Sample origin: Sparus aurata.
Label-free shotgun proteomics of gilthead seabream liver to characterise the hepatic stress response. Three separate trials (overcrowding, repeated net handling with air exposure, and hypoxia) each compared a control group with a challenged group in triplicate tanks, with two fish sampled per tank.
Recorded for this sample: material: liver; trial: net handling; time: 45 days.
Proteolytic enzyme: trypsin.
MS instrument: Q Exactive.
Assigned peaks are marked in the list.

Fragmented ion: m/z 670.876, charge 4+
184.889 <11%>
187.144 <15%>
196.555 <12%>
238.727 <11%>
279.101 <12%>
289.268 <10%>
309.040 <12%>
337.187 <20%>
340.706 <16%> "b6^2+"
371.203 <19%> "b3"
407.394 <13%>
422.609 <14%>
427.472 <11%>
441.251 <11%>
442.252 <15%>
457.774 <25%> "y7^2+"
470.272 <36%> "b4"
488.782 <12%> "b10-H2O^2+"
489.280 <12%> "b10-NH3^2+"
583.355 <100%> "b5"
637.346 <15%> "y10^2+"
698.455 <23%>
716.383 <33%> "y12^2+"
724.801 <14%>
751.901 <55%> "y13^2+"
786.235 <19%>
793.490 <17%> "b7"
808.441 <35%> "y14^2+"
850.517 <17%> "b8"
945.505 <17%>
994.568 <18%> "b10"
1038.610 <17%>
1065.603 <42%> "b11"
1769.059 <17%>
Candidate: RVDVLPLGSGAIAGTPFDIDRELLR, probability 99%
Monoisotopic mass: 2679.4708 Da
Precursor neutral mass: 2679.475 Da
Residues the ladder does not order: R1-D3, S9-G10, G14-T15, P16-D18, I19-R25